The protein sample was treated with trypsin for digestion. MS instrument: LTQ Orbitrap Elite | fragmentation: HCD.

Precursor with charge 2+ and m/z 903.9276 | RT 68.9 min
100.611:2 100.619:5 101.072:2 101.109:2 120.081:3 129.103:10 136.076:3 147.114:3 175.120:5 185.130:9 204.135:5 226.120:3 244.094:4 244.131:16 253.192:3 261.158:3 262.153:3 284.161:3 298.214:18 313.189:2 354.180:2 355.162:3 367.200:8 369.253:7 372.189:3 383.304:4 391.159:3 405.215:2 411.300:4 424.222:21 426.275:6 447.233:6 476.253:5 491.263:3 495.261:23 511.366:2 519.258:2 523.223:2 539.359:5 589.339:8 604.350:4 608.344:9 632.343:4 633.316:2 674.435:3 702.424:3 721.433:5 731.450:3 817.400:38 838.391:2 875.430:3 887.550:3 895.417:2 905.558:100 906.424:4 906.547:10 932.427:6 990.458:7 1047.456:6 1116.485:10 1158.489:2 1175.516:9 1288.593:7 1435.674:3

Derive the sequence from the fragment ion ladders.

The 2+ precursor at m/z 903.9276 corresponds to a neutral mass of 1805.841 Da.

Reading from the C-terminal end, the y series starts at water plus a proton (19.018):
y1 175.120: +156.102 = R
y2 262.153: +87.033 = S
y4 447.233: +185.080 = a mass that would fit A + N, or G + Q
y5 633.316: +186.083 = W
y7 817.400: +184.084 = a mass that would fit P + S
y8 932.427: +115.027 = D
y9 1047.456: +115.029 = D
y10 1175.516: +128.060 = Q
y11 1288.593: +113.077 = L/I
y12 1435.674: +147.081 = F
The gap from the last y ion to the whole peptide (MH+) is 371.17, which corresponds to residues left unassigned

b ladder (N-terminus first), start = proton (1.007):
b2 244.131: +243.124 = a mass that would fit D + K, or R + S
b3 372.189: +128.058 = Q
b4 519.258: +147.069 = F
b5 632.343: +113.085 = L/I
b7 875.430: +243.087 = a mass that would fit D + Q, or E + N, or G + W
b8 990.458: +115.028 = D

That gives [gap 243.124]QFLQDD[gap 184.084]W[gap 185.080]SR; these steps do not settle the rest. L stands for leucine or isoleucine, which have the same mass.

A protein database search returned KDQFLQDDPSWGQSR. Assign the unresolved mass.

Gap 243.124 -> KD (243.122)
Gap 184.084 -> PS (184.085)
Gap 185.080 -> GQ (185.080)
The whole peptide comes to 1805.833 Da, against 1805.841 measured.

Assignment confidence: very high, 99%
Identified fragments: [(101.072, "imm. Q"), (101.109, "a1"), (120.081, "imm. F"), (175.120, "y1"), (226.120, "b2-H2O"), (244.131, "b2"), (262.153, "y2"), (354.180, "b3-H2O"), (355.162, "b3-NH3"), (372.189, "b3"), (447.233, "y4"), (491.263, "a4"), (519.258, "b4"), (604.350, "a5"), (632.343, "b5"), (633.316, "y5"), (817.400, "y7"), (875.430, "b7"), (895.417, "precursor-NH3²⁺"), (932.427, "y8"), (990.458, "b8"), (1047.456, "y9"), (1158.489, "y10-NH3"), (1175.516, "y10"), (1288.593, "y11"), (1435.674, "y12")]